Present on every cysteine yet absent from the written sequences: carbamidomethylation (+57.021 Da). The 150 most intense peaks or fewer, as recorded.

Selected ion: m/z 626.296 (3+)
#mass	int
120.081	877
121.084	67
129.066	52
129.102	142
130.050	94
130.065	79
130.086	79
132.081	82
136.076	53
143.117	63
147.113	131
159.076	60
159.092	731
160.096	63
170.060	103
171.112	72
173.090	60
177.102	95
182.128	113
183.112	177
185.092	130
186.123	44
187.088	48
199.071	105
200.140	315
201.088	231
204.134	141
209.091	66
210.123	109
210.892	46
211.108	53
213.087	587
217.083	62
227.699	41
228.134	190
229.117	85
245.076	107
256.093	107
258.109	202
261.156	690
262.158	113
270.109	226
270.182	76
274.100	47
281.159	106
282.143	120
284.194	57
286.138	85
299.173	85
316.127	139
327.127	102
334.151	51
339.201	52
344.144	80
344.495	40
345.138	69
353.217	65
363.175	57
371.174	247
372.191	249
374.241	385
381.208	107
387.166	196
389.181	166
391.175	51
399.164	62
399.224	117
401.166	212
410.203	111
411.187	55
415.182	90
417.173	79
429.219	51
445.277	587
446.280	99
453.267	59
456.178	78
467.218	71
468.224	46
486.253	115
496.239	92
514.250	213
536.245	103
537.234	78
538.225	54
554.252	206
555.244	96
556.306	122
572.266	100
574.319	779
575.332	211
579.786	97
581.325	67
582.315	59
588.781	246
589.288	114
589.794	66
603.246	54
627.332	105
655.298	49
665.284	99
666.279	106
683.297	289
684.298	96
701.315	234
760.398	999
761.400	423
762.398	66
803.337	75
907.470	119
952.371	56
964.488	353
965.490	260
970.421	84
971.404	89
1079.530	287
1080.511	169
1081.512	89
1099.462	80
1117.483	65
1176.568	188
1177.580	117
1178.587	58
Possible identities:
#1 QVAEGSEPDGFWEALGGK, very high
Mods: none
Molecular formula: C83H121N21O29
Monoisotopic mass: 1875.8639 Da
Share of listed intensity explained: 72%
Bond coverage: 14 of 17
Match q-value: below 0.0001
Observed mass: 1875.866 Da
Peak labels: [(120.081, "imm F"), (121.084, "imm F iso1"), (129.102, "y1-H2O"), (130.086, "y1-NH3"), (143.117, "int VA-CO"), (147.113, "y1"), (159.092, "imm W"), (160.096, "imm W iso1"), (171.112, "int VA"), (173.090, "int AE-CO"), (185.092, "int PD-CO"), (186.123, "y2-H2O"), (199.071, "int SE-H2O"), (200.140, "a2"), (201.088, "int AE"), (204.134, "y2"), (210.123, "b2-H2O"), (211.108, "b2-NH3"), (213.087, "int PD"), (217.083, "int SE"), (228.134, "b2"), (258.109, "int AEG"), (261.156, "y3"), (262.158, "y3 iso1"), (270.109, "int PDG"), (281.159, "b3-H2O"), (282.143, "b3-NH3"), (299.173, "b3"), (316.127, "int WE"), (345.138, "int AEGS"), (372.191, "y7-NH3^2+"), (374.241, "y4"), (387.166, "int WEA"), (391.175, "int GFW"), (410.203, "b4-H2O"), (411.187, "b4-NH3"), (445.277, "y5"), (446.280, "y5 iso1"), (467.218, "b5-H2O"), (468.224, "b5-H2O iso1"), (554.252, "b6-H2O"), (555.244, "b6-NH3"), (556.306, "y6-H2O"), (572.266, "b6"), (574.319, "y6"), (579.786, "y11-H2O^2+"), (588.781, "y11^2+"), (589.288, "y11^2+ iso1"), (589.794, "y11^2+ iso2"), (683.297, "b7-H2O"), (684.298, "b7-H2O iso1"), (701.315, "b7"), (760.398, "y7"), (761.400, "y7 iso1"), (762.398, "y7 iso2"), (907.470, "y8"), (964.488, "y9"), (965.490, "y9 iso1"), (970.421, "b10"), (1079.530, "y10"), (1099.462, "b11-H2O"), (1117.483, "b11"), (1176.568, "y11"), (1177.580, "y11 iso1"), (1178.587, "y11 iso2")]

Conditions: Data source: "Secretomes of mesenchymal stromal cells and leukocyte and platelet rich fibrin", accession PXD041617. The material is from Homo sapiens. Recorded for this sample: material: L-PRF conditioned medium; extract: conditioned medium, 3 kDa ultrafiltration. Proteins were subjected to digestion with trypsin. The instrument in this experiment was LTQ Orbitrap Elite; ions were fragmented by HCD.